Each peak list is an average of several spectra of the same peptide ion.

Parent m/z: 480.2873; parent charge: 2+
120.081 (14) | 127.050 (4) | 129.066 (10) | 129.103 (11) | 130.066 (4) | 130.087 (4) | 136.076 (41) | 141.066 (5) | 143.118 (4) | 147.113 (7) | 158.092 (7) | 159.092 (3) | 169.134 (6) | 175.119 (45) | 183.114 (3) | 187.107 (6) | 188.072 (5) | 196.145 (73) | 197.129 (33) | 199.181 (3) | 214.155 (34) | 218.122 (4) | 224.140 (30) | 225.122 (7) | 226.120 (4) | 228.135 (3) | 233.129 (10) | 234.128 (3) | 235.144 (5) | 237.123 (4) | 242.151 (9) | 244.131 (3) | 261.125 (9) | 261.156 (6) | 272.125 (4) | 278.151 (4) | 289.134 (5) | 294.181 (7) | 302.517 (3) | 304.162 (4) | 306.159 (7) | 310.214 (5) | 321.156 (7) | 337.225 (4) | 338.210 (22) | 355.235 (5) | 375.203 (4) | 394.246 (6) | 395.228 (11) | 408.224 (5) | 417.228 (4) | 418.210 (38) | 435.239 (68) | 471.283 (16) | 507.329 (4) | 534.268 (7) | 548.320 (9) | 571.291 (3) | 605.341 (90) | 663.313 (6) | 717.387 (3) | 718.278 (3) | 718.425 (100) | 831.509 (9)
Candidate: QLLGLPYR
Probability: 99%
Modifications: none | Elemental formula: C45H74N12O11 | Monoisotopic mass: 958.5600 Da | Bond coverage: 6 of 7 | Source protein: Serine--tRNA ligase (serS, P0A8L1) | Residues: 317-324
Ions assigned: 136.08 is imm Y | 158.09 is y1-NH3 | 175.12 is y1 | 214.16 is a2 | 224.14 is b2-H2O | 225.12 is b2-NH3 | 233.13 is int. PY-CO | 234.13 is int. PY-CO isotope | 242.15 is b2 | 261.13 is int. PY | 321.16 is y2-NH3 | 337.23 is b3-H2O | 338.21 is b3-NH3 | 355.24 is b3 | 394.25 is b4-H2O | 395.23 is b4-NH3 | 417.23 is y3-H2O | 418.21 is y3-NH3 | 435.24 is y3 | 471.28 is parent-H2O++ | 507.33 is b5-H2O | 548.32 is y4 | 605.34 is y5 | 718.43 is y6 | 831.51 is y7

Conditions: In terms of species, the sample is from Escherichia coli. Fragmentation: HCD.